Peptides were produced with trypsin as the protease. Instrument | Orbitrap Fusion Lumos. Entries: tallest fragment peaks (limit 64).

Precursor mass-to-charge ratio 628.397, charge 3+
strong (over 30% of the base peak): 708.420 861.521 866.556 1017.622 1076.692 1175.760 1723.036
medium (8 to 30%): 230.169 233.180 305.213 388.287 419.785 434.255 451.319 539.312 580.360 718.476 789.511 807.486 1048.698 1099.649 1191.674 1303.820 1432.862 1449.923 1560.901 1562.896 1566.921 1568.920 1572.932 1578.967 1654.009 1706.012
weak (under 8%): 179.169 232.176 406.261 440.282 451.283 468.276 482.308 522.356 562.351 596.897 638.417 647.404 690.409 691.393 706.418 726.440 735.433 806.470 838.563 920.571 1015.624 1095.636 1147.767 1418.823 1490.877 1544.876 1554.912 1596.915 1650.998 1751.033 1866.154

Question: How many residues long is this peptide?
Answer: Length: 8 residues.

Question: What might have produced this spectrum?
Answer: [TMTpro]-EK[TMTpro]PLVQEK[TMTpro]
How sure: 99%

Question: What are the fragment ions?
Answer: 451.319 [y1], 580.360 [y2], 708.420 [y3], 807.486 [y4], 920.571 [y5], 1017.622 [y6], 1449.923 [y7], 434.255 [b1], 866.556 [b2], 482.308 [b3(2+)], 1076.692 [b4], 1175.760 [b5], 1303.820 [b6], 1432.862 [b7], 562.351 [y2-18], 690.409 [y3-18], 691.393 [y3-17], 406.261 [a1], 838.563 [a2], 1048.698 [a4], 1147.767 [a5], 305.213 [cleaved tag]

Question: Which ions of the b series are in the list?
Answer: b1, b2, b3, b4, b5, b6 and b7.